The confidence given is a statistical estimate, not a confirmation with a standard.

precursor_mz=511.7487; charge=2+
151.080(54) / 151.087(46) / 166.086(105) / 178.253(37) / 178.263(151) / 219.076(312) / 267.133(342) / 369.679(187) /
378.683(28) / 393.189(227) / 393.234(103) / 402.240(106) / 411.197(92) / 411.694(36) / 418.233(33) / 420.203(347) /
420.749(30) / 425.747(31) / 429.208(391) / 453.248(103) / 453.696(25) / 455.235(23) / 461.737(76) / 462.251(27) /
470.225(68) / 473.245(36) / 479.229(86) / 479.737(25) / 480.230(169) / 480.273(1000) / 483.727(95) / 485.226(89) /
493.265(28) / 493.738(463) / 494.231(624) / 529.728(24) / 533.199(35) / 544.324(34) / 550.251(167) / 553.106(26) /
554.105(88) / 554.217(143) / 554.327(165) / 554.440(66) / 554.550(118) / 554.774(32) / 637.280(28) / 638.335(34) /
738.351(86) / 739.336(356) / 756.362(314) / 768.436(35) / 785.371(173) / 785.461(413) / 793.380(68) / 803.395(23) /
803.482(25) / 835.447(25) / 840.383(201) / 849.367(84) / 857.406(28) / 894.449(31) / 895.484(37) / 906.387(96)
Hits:
1) QTRSPGETF (99%)
PTMs: none
Elemental formula: C43H67N13O16
Theoretical neutral mass: 1021.4829 Da
Precursor mass error: -0.0 ppm
Matched intensity: 32%
Cleavages seen: 5 of 8
Taxon: Homo sapiens
Measured neutral mass: 1021.483 Da
Stretches of unproven order: Q1-T2, P5-E7
Assignments: y1 166.09, y2 267.13, b7-18(2+) 369.68, b7(2+) 378.68, b8-18(2+) 420.20, b8(2+) 429.21, b4-18 455.24, b4 473.25, y5 550.25, y6 637.28, b7-18 738.35, b7-17 739.34, b7 756.36, y7 793.38, b8-17 840.38, b8 857.41

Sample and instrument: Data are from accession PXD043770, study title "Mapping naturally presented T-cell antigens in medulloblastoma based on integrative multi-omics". The sample is from Homo sapiens. Sample conditions: material: brain tumor tissue; clinical group: medulloblastoma; extract: HLA class I immunoprecipitation (W6/32). There was no protease digestion in this experiment. MS instrument: Orbitrap Fusion Lumos | fragmentation: CID.